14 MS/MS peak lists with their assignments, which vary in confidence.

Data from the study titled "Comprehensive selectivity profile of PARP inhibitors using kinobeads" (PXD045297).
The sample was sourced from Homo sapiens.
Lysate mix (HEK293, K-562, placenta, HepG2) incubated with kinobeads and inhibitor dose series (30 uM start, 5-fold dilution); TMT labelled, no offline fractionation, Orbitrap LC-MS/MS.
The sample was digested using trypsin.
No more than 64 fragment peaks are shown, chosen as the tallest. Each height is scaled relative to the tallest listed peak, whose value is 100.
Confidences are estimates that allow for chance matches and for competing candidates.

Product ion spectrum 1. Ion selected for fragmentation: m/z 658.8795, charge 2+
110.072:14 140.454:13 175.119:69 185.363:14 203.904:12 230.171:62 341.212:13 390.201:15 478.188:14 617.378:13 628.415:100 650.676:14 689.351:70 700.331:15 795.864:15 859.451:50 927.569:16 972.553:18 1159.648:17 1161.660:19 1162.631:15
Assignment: (tmt)-C(cam)IADLGLAVR [98%]
Ions assigned:
mz,ion
175.119,y1 +R
628.415,y6
927.569,y9 +IAD
390.201,b1 +(tmt)-C(cam)
689.351,b4 +IAD
859.451,b6 +LG
972.553,b7 +L
230.171,cleaved tag

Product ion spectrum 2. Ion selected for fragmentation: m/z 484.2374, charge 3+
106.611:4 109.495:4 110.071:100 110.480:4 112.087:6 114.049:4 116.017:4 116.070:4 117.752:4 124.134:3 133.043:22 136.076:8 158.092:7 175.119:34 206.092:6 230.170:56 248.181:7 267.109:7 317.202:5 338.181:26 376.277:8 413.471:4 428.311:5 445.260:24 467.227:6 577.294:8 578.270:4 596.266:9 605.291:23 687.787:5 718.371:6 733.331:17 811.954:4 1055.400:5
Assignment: (tmt)-SQC(cam)LHEEYR [99%]
Ions assigned:
mz,ion
175.119,y1 +R
338.181,y2 +Y
467.227,y3 +E
596.266,y4 +E
733.331,y5 +H
317.202,b1 +(tmt)-S
445.260,b2 +Q
605.291,b3 +C(cam)
718.371,b4 +L
158.092,y1-NH3
577.294,a3
267.109,int HE
110.071,Imm-H
112.087,Imm-R-NH3
133.043,Imm-C(cam)
136.076,Imm-Y
230.170,cleaved tag

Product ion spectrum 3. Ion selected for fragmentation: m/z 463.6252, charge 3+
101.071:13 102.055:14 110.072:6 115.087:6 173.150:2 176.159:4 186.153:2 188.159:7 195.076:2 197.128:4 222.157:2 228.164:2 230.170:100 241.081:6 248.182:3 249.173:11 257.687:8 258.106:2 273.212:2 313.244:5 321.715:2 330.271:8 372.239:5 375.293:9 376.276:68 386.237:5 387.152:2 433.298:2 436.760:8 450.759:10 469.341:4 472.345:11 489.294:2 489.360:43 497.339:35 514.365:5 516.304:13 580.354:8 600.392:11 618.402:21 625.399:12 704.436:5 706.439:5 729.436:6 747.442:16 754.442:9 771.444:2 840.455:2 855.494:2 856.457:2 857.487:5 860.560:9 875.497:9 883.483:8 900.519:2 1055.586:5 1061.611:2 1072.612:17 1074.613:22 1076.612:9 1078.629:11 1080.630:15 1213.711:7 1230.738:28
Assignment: (tmt)-KRQEEIK(tmt) [95%]
Ions assigned:
mz,ion
376.276,y1 +K(tmt)
489.360,y2 +I
618.402,y3 +E
747.442,y4 +E
875.497,y5 +Q
516.304,y6++ +R
514.365,b2 +(tmt)-KR
257.687,b2++
321.715,b3++ +Q
386.237,b4++ +E
450.759,b5++ +E
600.392,y3-H2O
729.436,y4-H2O
857.487,y5-H2O
497.339,b2-NH3
249.173,b2-NH3++
625.399,b3-NH3
754.442,b4-NH3
883.483,b5-NH3
330.271,a1
258.106,int QE
387.152,int QEE
101.071,Imm-Q
102.055,Imm-E
230.170,cleaved tag

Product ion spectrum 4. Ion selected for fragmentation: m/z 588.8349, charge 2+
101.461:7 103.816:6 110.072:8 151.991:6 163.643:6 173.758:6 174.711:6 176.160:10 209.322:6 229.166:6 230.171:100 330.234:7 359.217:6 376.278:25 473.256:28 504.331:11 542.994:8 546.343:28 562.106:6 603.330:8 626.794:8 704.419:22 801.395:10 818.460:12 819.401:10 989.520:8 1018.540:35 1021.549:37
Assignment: (tmt)-EGGEAQK(tmt) [90%]
Ions assigned:
mz,ion
376.278,y1 +K(tmt)
504.331,y2 +Q
704.419,y4 +EA
818.460,y6 +GG
359.217,b1 +(tmt)-E
473.256,b3 +GG
801.395,b6 +EAQ
230.171,cleaved tag

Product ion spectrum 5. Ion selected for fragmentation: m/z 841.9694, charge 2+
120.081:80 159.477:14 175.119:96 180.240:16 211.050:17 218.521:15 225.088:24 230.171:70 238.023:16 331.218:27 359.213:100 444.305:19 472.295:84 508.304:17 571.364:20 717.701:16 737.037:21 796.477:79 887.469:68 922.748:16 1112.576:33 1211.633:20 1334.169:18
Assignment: (tmt)-ELVSGGDFLTFLR [90%]
Ions assigned:
mz,ion
175.119,y1 +R
796.477,y6
1112.576,y10
1211.633,y11 +V
359.213,b1 +(tmt)-E
472.295,b2 +L
571.364,b3 +V
887.469,b7
331.218,a1
444.305,a2
120.081,Imm-F
230.171,cleaved tag

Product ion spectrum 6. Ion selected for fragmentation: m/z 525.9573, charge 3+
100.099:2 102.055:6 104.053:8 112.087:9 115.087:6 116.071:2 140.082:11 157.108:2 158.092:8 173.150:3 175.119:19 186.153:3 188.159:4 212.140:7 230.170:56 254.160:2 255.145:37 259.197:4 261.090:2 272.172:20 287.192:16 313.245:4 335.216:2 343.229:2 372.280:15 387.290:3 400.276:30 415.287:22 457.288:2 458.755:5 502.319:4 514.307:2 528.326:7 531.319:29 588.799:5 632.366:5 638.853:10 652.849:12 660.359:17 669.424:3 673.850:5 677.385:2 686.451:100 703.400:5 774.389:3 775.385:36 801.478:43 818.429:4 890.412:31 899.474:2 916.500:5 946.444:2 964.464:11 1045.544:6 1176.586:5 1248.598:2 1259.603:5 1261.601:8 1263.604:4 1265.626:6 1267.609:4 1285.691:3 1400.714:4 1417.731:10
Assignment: (tmt)-GLMEDDGK(tmt)PR [99%]
Ions assigned:
mz,ion
175.119,y1 +R
272.172,y2 +P
686.451,y4 +GK(tmt)
801.478,y5 +D
916.500,y6 +D
458.755,y6++
1045.544,y7 +E
1176.586,y8 +M
588.799,y8++
287.192,b1 +(tmt)-G
400.276,b2 +L
531.319,b3 +M
660.359,b4 +E
775.385,b5 +D
890.412,b6 +D
652.849,b8++ +GK(tmt)
157.108,y1-H2O
158.092,y1-NH3
254.160,y2-H2O
255.145,y2-NH3
669.424,y4-NH3
335.216,y4-NH3++
899.474,y6-NH3
259.197,a1
372.280,a2
632.366,a4
261.090,int ME
387.290,int GK(tmt)-CO
415.287,int GK(tmt)
102.055,Imm-E
104.053,Imm-M
112.087,Imm-R-NH3
230.170,cleaved tag

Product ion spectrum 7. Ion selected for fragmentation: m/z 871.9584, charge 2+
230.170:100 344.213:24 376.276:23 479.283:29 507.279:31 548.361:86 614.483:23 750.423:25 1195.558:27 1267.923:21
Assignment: (tmt)-GGYWNSVSDTAK(tmt) [90%]
Ions assigned:
mz,ion
376.276,y1 +K(tmt)
548.361,y3 +TA
750.423,y5 +SD
344.213,b2 +(tmt)-GG
507.279,b3 +Y
1195.558,b9
479.283,a3
230.170,cleaved tag

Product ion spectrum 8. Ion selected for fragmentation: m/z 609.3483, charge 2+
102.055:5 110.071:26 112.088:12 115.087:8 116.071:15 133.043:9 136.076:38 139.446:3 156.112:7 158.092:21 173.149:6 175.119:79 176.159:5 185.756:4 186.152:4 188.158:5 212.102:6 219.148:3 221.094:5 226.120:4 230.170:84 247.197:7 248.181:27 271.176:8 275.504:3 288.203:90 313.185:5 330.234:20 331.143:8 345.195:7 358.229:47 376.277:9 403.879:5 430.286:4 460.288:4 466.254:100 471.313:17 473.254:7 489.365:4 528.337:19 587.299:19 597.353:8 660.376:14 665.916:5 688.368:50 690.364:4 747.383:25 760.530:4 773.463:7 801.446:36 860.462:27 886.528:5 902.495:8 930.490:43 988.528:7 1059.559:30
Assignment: (tmt)-QLGC(cam)LELR [99%]
Ions assigned:
mz,ion
175.119,y1 +R
288.203,y2 +L
690.364,y5 +C(cam)LE
747.383,y6 +G
860.462,y7 +L
358.229,b1 +(tmt)-Q
471.313,b2 +L
528.337,b3 +G
688.368,b4 +C(cam)
801.446,b5 +L
930.490,b6 +E
158.092,y1-NH3
271.176,y2-NH3
330.234,a1
902.495,a6
331.143,int LGC(cam)
102.055,Imm-E
112.088,Imm-R-NH3
133.043,Imm-C(cam)
230.170,cleaved tag

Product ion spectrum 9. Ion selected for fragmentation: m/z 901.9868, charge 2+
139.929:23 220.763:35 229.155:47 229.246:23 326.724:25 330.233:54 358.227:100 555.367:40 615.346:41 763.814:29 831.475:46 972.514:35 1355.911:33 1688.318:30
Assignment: (tmt)-QWALEDFEIGRPL [90%]
Ions assigned:
mz,ion
229.155,y2 +PL
555.367,y5 +IGR
831.475,y7 +FE
358.227,b1 +(tmt)-Q
615.346,b3 +WA
972.514,b6 +LED
330.233,a1

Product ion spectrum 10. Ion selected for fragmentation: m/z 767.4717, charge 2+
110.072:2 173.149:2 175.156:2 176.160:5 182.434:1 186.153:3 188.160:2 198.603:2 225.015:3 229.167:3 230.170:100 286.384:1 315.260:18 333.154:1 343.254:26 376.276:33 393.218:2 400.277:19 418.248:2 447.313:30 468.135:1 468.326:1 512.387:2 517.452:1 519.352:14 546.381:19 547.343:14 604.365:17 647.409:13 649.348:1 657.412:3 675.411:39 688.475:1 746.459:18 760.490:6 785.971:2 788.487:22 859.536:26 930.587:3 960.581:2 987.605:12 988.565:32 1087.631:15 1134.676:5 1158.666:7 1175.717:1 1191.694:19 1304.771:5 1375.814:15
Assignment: (tmt)-LGFGALAEVAK(tmt) [99%]
Ions assigned:
mz,ion
376.276,y1 +K(tmt)
447.313,y2 +A
546.381,y3 +V
746.459,y5 +AE
930.587,y7 +AL
987.605,y8 +G
1134.676,y9 +F
1191.694,y10 +G
343.254,b1 +(tmt)-L
400.277,b2 +G
547.343,b3 +F
604.365,b4 +G
675.411,b5 +A
788.487,b6 +L
988.565,b8 +AE
1087.631,b9 +V
1158.666,b10 +A
657.412,y4-H2O
315.260,a1
519.352,a3
647.409,a5
760.490,a6
333.154,int GFGA
230.170,cleaved tag

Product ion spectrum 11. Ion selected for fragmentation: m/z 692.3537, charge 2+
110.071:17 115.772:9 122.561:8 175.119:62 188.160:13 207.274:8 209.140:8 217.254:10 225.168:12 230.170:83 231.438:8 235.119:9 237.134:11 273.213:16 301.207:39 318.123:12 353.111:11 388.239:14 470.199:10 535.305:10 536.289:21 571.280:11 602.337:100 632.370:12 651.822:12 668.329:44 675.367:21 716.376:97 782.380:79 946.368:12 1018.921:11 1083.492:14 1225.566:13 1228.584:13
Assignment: (tmt)-ASVDNPHVC(cam)R [99%]
Ions assigned:
mz,ion
175.119,y1 +R
571.280,y4 +HVC(cam)
668.329,y5 +P
782.380,y6 +N
1083.492,y9 +SVD
301.207,b1 +(tmt)-A
388.239,b2 +S
602.337,b4 +VD
716.376,b5 +N
318.123,y2-NH3
273.213,a1
209.140,int HV-CO
235.119,int PH
237.134,int HV
110.071,Imm-H
230.170,cleaved tag

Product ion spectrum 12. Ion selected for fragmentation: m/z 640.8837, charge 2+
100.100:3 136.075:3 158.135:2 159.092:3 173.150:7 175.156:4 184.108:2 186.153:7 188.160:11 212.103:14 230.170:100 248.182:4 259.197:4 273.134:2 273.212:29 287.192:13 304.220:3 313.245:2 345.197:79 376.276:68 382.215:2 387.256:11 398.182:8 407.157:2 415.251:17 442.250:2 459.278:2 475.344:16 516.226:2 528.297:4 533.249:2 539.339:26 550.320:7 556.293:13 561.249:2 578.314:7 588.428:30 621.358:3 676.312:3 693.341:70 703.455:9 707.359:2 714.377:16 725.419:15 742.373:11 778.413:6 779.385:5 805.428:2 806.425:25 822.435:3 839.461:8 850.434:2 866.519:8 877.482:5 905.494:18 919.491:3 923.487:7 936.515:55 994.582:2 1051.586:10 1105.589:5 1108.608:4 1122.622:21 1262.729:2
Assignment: (tmt)-GQYDLVK(tmt) [99%]
Ions assigned:
mz,ion
376.276,y1 +K(tmt)
475.344,y2 +V
588.428,y3 +L
703.455,y4 +D
866.519,y5 +Y
994.582,y6 +Q
287.192,b1 +(tmt)-G
415.251,b2 +Q
578.314,b3 +Y
693.341,b4 +D
806.425,b5 +L
905.494,b6 +V
676.312,b4-NH3
259.197,a1
387.256,a2
550.320,a3
407.157,int QYD
136.075,Imm-Y
230.170,cleaved tag

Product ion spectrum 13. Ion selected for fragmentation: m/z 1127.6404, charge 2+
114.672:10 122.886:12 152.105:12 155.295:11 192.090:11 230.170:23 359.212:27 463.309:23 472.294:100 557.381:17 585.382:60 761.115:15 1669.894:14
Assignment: (tmt)-ELIPQPSNEVNLLDSK(tmt) [80%]
Ions assigned:
mz,ion
463.309,y2 +SK(tmt)
1669.894,y13
359.212,b1 +(tmt)-E
472.294,b2 +L
585.382,b3 +I
557.381,a3
230.170,cleaved tag

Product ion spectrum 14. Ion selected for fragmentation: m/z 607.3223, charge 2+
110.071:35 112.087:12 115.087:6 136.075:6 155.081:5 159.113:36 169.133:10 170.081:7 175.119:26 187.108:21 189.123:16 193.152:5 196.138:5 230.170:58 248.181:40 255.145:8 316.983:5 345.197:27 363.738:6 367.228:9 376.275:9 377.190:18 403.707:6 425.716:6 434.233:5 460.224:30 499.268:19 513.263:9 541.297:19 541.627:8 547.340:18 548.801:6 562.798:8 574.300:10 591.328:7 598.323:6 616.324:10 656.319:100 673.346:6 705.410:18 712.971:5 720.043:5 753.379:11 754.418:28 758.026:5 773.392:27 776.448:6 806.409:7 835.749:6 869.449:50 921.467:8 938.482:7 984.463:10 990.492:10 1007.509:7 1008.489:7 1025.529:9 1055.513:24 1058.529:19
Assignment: (tmt)-DDRGPPASVA [99%]
Ions assigned:
mz,ion
189.123,y2 +VA
541.297,y6
598.323,y7 +G
754.418,y8 +R
869.449,y9 +D
345.197,b1 +(tmt)-D
460.224,b2 +D
616.324,b3 +R
673.346,b4 +G
434.233,b6++ +PP
938.482,b7 +A
1025.529,b8 +S
513.263,b8++
562.798,b9++ +V
656.319,b4-NH3
753.379,b5-NH3
377.190,b5-NH3++
425.716,b6-NH3++
921.467,b7-NH3
1007.509,b8-H2O
1008.489,b8-NH3
155.081,int GP
159.113,int SV-CO
187.108,int SV
112.087,Imm-R-NH3
230.170,cleaved tag